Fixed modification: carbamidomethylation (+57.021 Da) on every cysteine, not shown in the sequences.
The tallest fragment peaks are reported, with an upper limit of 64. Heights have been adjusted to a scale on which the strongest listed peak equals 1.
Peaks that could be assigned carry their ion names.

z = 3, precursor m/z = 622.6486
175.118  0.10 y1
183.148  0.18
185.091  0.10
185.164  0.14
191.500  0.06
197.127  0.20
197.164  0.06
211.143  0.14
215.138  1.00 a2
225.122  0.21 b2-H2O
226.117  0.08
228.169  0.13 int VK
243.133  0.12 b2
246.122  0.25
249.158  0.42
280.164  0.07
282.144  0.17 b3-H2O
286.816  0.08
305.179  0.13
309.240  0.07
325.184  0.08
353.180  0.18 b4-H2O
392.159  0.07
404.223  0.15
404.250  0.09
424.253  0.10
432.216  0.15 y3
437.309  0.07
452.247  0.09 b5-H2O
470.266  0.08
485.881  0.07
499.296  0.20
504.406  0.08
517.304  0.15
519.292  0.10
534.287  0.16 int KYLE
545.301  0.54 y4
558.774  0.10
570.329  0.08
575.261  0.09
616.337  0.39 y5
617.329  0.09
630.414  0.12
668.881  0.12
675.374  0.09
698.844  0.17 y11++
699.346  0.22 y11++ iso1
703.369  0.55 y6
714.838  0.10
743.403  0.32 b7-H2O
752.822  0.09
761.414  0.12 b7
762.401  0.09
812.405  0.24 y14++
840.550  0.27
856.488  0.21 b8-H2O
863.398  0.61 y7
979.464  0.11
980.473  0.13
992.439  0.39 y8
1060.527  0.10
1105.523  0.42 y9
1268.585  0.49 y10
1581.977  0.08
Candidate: EIGAVKYLECSALT[Formyl]QR
How sure: 0.80
Next best: none in contention
Neutral mass: 1864.924 Da

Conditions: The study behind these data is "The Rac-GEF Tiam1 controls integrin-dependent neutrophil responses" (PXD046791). Derived from Mus musculus. The study asks how the Rac-GEF Tiam1 controls neutrophil adhesion, migration and effector responses. Proteins binding nucleotide-free GST-Rac1-G15A were pulled down from fMLP-stimulated wild type and Tiam1 knockout mouse neutrophils and identified by mass spectrometry. Sample details: material: neutrophils; treatment: fMLP; bait GST-Rac1-G15A; extract: GST-Rac1-G15A pull-down, high-pH reversed-phase fractions. The proteins underwent trypsin digestion. Which instrument and fragmentation? Orbitrap Fusion Lumos and HCD.